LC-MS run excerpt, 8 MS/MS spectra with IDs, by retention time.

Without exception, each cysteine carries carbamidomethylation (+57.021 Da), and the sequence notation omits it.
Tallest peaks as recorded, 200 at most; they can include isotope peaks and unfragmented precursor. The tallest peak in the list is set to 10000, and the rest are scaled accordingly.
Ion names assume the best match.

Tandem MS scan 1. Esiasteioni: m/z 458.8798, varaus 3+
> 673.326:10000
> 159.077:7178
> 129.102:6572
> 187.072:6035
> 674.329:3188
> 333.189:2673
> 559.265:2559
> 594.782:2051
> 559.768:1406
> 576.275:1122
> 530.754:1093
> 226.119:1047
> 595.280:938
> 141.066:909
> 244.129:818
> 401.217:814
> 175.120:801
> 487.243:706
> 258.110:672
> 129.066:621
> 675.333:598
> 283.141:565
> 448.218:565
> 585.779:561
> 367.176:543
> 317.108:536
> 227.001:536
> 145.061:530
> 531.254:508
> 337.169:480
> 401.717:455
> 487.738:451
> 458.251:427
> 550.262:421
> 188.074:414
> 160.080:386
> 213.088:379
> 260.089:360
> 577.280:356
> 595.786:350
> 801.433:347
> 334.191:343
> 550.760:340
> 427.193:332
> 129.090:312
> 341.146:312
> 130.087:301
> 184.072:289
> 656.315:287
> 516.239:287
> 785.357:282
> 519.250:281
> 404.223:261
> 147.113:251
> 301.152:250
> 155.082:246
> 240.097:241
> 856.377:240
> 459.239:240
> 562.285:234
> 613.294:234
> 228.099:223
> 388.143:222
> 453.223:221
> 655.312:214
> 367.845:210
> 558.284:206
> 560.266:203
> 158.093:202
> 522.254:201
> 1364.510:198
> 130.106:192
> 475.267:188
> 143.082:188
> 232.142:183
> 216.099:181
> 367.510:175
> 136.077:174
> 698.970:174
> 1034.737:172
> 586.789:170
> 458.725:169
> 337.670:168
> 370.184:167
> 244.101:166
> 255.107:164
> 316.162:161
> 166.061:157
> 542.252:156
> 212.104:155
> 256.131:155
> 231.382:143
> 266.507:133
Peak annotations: y1 +R = 175.120 | y2 +G = 232.142 | y3 +T = 333.189 | y4 +D = 448.218 | y5 +A = 519.250 | y6 +G = 576.275 | y7 +P = 673.326 | y7²⁺ = 337.169 | y8 +K = 801.433 | y8²⁺ = 401.217 | y10²⁺ +GD = 487.243 | y11²⁺ +S = 530.754 | y12²⁺ +G = 559.265 | y13²⁺ +A = 594.782 | b2 +DA = 187.072 | b3 +A = 258.110 | b10 = 856.377 | y1-NH3 = 158.093 | y3-NH3 = 316.162 | y4-NH3²⁺ = 216.099 | y7-H2O = 655.312 | y12-H2O²⁺ = 550.262 | y13-H2O²⁺ = 585.779 | b3-H2O = 240.097 | a2 = 159.077 | int. AG = 129.066 | int. AA = 143.082 | int. GS = 145.061 | int. PG = 155.082 | int. PGA = 226.119 | int. DK = 244.129 | int. SGD = 260.089 | int. GDK = 301.152 | int. GSGD = 317.108 | int. PGAD = 341.146 | a2 isotope = 160.080 | b2 isotope = 188.074 | y3 isotope = 334.191 | y7²⁺ isotope = 337.670 | y8²⁺ isotope = 401.717 | y11²⁺ isotope = 531.254 | y12-H2O²⁺ isotope = 550.760 | y12²⁺ isotope = 559.768 | y12²⁺ 2nd isotope = 560.266 | y6 isotope = 577.280 | y13²⁺ isotope = 595.280 | y13²⁺ 2nd isotope = 595.786 | y7 isotope = 674.329 | y7 2nd isotope = 675.333
Assignment: DAAGSGDKPGADTGR (prob. 0.99)
Mods: none
Chemical formula: C53H87N19O24
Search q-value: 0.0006
From protein: Large ribosomal subunit protein mL53 (MRPL53, Q96EL3)
Order taken from the database: D1-A2, G6-D7

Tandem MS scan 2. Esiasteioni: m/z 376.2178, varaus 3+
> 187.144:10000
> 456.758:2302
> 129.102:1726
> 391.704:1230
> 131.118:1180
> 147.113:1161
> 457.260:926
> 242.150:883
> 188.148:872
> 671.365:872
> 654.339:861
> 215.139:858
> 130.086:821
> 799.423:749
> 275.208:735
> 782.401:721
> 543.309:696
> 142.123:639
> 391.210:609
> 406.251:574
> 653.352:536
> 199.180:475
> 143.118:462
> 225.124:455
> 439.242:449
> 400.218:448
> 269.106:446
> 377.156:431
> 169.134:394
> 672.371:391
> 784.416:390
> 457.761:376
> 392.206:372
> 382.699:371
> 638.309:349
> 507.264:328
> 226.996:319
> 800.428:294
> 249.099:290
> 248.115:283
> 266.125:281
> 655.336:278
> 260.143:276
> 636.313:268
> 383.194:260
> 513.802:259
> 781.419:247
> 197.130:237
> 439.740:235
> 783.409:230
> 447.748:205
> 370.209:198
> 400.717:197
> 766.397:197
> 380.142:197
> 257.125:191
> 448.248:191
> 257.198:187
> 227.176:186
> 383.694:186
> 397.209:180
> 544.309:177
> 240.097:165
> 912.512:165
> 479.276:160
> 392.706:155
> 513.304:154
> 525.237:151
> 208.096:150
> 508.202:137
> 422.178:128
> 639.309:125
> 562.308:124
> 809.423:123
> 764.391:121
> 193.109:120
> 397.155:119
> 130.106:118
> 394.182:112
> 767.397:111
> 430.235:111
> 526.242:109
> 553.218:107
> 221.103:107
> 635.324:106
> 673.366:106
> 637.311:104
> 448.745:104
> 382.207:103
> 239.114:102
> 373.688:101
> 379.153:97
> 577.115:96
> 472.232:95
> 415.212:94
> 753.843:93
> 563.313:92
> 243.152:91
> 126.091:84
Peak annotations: y1 +K = 147.113 | y2 +K = 275.208 | y3 +M = 406.251 | y4 +H = 543.309 | y5 +Q = 671.365 | y6 +Q = 799.423 | y6²⁺ = 400.218 | y7 +L = 912.512 | y7²⁺ = 456.758 | y8²⁺ +I = 513.304 | b2 +TI = 215.139 | y1-H2O = 129.102 | y1-NH3 = 130.086 | y2-H2O = 257.198 | y5-NH3 = 654.339 | y6-NH3 = 782.401 | y6-NH3²⁺ = 391.704 | b2-H2O = 197.130 | a2 = 187.144 | parent-H2O³⁺ = 370.209 | int. IL-CO = 199.180 | int. IL = 227.176 | int. LQ = 242.150 | int. QQ = 257.125 | int. MK = 260.143 | int. QH = 266.125 | int. HM = 269.106 | int. QQH = 394.182 | y1-H2O isotope = 130.106 | a2 isotope = 188.148 | int. LQ isotope = 243.152 | y6-NH3²⁺ isotope = 392.206 | y6-NH3²⁺ 2nd isotope = 392.706 | y6²⁺ isotope = 400.717 | y7²⁺ isotope = 457.260 | y7²⁺ 2nd isotope = 457.761 | y4 isotope = 544.309 | y5 isotope = 672.371 | y6-NH3 isotope = 783.409 | y6 isotope = 800.428
Assignment: TILQQHMKK (prob. 0.99)
Mods: none
Chemical formula: C49H87N15O13S
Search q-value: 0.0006
From protein: Histone acetyltransferase KAT6A (KAT6A, Q92794)
Order taken from the database: none

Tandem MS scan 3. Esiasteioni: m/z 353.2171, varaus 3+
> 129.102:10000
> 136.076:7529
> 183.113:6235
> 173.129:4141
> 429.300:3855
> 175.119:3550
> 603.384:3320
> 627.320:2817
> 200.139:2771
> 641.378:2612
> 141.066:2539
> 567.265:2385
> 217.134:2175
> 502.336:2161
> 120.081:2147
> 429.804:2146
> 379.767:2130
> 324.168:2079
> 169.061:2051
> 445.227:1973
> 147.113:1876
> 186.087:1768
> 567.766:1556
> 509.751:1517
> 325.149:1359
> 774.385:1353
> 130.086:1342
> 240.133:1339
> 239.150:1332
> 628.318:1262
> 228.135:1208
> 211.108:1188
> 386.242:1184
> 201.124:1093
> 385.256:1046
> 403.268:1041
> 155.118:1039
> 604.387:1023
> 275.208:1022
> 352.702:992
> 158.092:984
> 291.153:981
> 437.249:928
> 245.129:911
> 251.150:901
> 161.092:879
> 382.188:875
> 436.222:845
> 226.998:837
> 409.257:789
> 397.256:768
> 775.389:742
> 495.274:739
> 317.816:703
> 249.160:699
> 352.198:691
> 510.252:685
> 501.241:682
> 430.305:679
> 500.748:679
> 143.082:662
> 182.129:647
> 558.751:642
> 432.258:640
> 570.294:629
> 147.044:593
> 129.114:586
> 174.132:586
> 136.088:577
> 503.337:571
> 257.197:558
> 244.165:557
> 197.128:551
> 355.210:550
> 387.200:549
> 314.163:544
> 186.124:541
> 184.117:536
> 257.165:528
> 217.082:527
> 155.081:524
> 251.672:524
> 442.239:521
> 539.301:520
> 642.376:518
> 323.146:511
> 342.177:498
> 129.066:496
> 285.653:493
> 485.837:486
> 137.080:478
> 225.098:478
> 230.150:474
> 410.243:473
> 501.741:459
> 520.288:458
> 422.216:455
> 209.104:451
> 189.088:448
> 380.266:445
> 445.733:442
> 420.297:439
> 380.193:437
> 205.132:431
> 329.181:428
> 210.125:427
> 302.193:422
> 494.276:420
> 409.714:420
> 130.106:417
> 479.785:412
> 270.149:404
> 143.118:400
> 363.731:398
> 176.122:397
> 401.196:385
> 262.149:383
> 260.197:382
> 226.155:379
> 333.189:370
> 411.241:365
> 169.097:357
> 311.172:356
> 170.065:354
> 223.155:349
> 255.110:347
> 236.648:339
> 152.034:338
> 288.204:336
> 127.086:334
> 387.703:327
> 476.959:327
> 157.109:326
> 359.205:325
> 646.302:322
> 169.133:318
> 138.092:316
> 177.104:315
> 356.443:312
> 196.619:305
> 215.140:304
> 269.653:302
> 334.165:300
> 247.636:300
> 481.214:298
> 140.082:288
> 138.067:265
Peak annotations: y1 +K = 147.113 | y2 +K = 275.208 | y3 +Q = 403.268 | y4 +V = 502.336 | y4²⁺ = 251.672 | y5 +T = 603.384 | y5²⁺ = 302.193 | b2 +QV = 228.135 | b3 +N = 342.177 | y1-H2O = 129.102 | y1-NH3 = 130.086 | y2-H2O = 257.197 | y3-H2O = 385.256 | y3-NH3 = 386.242 | b2-H2O = 210.125 | b2-NH3 = 211.108 | b3-H2O = 324.168 | b3-NH3 = 325.149 | b4-H2O = 437.249 | a2 = 200.139 | y1-H2O isotope = 130.106 | y4 isotope = 503.337 | y5 isotope = 604.387
Assignment: QVNITVQKK (prob. 0.99)
Mods: none
Chemical formula: C46H84N14O14
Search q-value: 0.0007
From protein: Very-long-chain (3R)-3-hydroxyacyl-CoA dehydratase 3 (HACD3, Q9P035)
Order taken from the database: Q1-V2

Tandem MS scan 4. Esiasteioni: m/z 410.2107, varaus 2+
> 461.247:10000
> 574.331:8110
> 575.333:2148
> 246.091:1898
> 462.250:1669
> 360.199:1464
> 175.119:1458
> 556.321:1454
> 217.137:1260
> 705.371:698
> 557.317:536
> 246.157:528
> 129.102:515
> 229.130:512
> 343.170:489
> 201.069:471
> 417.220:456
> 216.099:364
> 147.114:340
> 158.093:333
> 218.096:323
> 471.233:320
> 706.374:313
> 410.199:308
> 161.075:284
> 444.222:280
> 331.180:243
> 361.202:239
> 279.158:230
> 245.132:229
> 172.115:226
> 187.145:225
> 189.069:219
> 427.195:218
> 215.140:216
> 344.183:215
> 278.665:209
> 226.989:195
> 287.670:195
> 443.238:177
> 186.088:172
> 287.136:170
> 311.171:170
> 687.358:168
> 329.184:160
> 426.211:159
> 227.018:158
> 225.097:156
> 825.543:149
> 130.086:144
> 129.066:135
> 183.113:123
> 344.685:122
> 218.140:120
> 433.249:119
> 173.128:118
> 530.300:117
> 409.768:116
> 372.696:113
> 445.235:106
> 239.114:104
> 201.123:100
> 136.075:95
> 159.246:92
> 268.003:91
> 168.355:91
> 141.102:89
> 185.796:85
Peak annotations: y1 +R = 175.119 | y2 +A = 246.157 | y3 +N = 360.199 | y4 +T = 461.247 | y5 +L = 574.331 | y5²⁺ = 287.670 | y6 +M = 705.371 | b3 +GGM = 246.091 | y1-NH3 = 158.093 | y2-NH3 = 229.130 | y3-NH3 = 343.170 | y4-H2O = 443.238 | y4-NH3 = 444.222 | y5-H2O = 556.321 | y5-H2O²⁺ = 278.665 | y5-NH3²⁺ = 279.158 | y6-H2O = 687.358 | y6-H2O²⁺ = 344.183 | y7-H2O²⁺ = 372.696 | a3 = 218.096 | int. GM-CO = 161.075 | int. NA = 186.088 | int. LT-CO = 187.145 | int. GM = 189.069 | int. LT = 215.140 | int. TN = 216.099 | int. ML-CO = 217.137 | int. ML = 245.132 | int. TNA = 287.136 | int. LTN-H2O = 311.171 | int. LTN = 329.184 | int. ML-CO isotope = 218.140 | y6-H2O²⁺ isotope = 344.685 | y3 isotope = 361.202 | y4 isotope = 462.250 | y5 isotope = 575.333 | y6 isotope = 706.374
Assignment: GGMLTNAR (prob. 0.99)
Mods: none
Chemical formula: C32H58N12O11S
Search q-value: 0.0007
From protein: Small ribosomal subunit protein uS2m (MRPS2, Q9Y399)
Order taken from the database: none

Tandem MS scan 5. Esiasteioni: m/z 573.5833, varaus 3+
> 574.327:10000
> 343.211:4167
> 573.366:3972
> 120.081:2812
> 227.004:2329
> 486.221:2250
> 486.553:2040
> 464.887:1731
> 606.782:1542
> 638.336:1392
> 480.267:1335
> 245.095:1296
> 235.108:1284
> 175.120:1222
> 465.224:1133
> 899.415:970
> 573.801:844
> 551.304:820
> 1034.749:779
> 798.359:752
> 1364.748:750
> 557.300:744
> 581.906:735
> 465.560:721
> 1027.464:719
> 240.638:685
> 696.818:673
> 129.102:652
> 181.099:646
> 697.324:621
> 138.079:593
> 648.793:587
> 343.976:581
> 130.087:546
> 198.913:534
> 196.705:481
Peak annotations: y1 +R = 175.120 | y3 +PA = 343.211 | y4 +H = 480.267 | y4²⁺ = 240.638 | y5 +A = 551.304 | y6 +S = 638.336 | y7 +C = 798.359 | y8 +T = 899.415 | y9 +Q = 1027.464 | y11²⁺ +GQ = 606.782 | y13³⁺ +PM[Oxidation] = 486.221 | b2-H2O = 245.095 | a2 = 235.108 | immonium F = 120.081 | y13³⁺ isotope = 486.553
Assignment: FDPM[Oxidation]GQQTCSAHPAR (prob. 0.99)
Mods: oxidation on M4
Chemical formula: C70H107N23O24S2
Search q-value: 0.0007
From protein: H/ACA ribonucleoprotein complex subunit 3 (NOP10, Q9NPE3)
Order taken from the database: F1-D2, P3-M4, G5-Q6, P13-A14

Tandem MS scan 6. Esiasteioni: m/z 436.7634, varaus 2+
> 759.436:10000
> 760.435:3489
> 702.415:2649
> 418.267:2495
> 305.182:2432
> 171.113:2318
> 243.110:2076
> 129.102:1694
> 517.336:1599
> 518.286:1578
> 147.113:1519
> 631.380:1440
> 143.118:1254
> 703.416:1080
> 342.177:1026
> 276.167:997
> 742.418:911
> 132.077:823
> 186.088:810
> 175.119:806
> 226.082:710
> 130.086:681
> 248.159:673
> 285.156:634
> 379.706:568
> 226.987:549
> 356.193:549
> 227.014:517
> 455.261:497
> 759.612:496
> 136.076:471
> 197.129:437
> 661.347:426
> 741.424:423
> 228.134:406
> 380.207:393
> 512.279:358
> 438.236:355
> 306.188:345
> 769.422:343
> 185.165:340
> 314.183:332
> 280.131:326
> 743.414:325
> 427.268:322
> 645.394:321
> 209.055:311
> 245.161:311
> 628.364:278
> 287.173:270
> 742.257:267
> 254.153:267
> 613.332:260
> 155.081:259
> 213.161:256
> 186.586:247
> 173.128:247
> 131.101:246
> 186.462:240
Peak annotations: y1 +K = 147.113 | y2 +T = 248.159 | y3 +G = 305.182 | y4 +L = 418.267 | y5 +V = 517.336 | y6 +Q = 645.394 | y7 +G = 702.415 | y8 +G = 759.436 | b2 +LG = 171.113 | b3 +G = 228.134 | b4 +Q = 356.193 | b5 +V = 455.261 | y1-H2O = 129.102 | y1-NH3 = 130.086 | y3-H2O = 287.173 | y6-NH3 = 628.364 | y8-H2O = 741.424 | a2 = 143.118 | a5 = 427.268 | int. VL-CO = 185.165 | int. GQ = 186.088 | int. VL = 213.161 | int. GGQ = 243.110 | int. GQV = 285.156 | int. GGQV = 342.177 | y3 isotope = 306.188 | y7 isotope = 703.416 | y8 isotope = 760.435
Assignment: LGGQVLGTK (prob. 0.99)
Mods: none
Chemical formula: C38H69N11O12
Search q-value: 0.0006
From protein: INO80 complex subunit B (INO80B, Q9C086)
Order taken from the database: none

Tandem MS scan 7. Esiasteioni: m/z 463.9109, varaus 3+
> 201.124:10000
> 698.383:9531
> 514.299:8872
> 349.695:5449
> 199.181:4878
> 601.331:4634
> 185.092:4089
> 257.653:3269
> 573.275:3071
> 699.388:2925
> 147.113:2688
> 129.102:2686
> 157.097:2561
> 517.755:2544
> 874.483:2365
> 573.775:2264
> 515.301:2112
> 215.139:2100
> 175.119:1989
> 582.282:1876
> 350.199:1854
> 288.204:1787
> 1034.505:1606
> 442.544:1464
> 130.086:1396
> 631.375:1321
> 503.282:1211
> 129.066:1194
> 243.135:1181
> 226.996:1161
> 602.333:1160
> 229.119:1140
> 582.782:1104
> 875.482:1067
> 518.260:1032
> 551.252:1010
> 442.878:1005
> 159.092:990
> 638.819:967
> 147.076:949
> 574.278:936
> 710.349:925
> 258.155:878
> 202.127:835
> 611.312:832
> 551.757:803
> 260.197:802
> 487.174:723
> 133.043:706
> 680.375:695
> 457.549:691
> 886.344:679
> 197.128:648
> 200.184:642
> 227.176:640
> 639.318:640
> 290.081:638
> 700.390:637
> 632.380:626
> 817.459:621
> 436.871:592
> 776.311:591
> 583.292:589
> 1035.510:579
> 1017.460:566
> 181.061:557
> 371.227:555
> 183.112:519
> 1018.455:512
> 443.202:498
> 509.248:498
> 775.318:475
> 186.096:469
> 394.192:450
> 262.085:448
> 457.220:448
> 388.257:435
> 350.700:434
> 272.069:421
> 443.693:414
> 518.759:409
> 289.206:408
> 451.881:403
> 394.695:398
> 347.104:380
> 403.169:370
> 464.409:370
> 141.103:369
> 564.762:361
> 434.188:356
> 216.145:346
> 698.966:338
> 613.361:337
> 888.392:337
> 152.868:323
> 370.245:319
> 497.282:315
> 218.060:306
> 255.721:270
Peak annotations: y1 +K = 147.113 | y2 +L = 260.197 | y3 +Q = 388.257 | y4 +D = 503.282 | y5 +K = 631.375 | y6 +W = 817.459 | y7 +G = 874.483 | y8 +C = 1034.505 | y8²⁺ = 517.755 | y9²⁺ +E = 582.282 | y10²⁺ +I = 638.819 | b2 +LI = 227.176 | b5 +ECG = 573.275 | y1-H2O = 129.102 | y1-NH3 = 130.086 | y3-H2O = 370.245 | y3-NH3 = 371.227 | y5-H2O = 613.361 | y8-NH3²⁺ = 509.248 | a2 = 199.181 | int. ECG = 347.104 | immonium C(cam) = 133.043 | immonium W = 159.092 | a2 isotope = 200.184 | y8²⁺ isotope = 518.260 | y8²⁺ 2nd isotope = 518.759 | b5 isotope = 574.278 | y9²⁺ isotope = 582.782 | y5 isotope = 632.380 | y10²⁺ isotope = 639.318 | y7 isotope = 875.482 | y8 isotope = 1035.510
Assignment: LIECGWKDQLK (prob. 0.99)
Mods: only the fixed ones
Chemical formula: C62H100N16O18S
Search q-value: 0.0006
From protein: Transcription and mRNA export factor ENY2 (ENY2, Q9NPA8)
Order taken from the database: none

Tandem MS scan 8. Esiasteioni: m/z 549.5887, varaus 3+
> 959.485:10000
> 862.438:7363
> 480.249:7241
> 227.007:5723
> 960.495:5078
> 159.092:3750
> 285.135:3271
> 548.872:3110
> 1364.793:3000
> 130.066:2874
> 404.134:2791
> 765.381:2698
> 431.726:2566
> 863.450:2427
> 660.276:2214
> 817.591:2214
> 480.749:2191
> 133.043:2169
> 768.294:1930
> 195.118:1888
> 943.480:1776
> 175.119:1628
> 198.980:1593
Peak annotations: y1 +R = 175.119 | y6 = 765.381 | y7 +P = 862.438 | y7²⁺ = 431.726 | y8 +P = 959.485 | y8²⁺ = 480.249 | b3 +CGW = 404.134 | a1 = 133.043 | int. FH = 285.135 | immonium W = 159.092 | y8²⁺ isotope = 480.749 | y7 isotope = 863.450 | y8 isotope = 960.495
Assignment: CGWFHPPANEIYR (prob. 0.90)
Mods: only the fixed ones
Chemical formula: C76H103N21O19S
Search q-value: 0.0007
Order taken from the database: C1-W3, F4-H5, A8-Y12

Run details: Sample source (organism): Homo sapiens. Protein cleavage by trypsin. Instrument: Orbitrap Exploris 480 (fragmentation by HCD).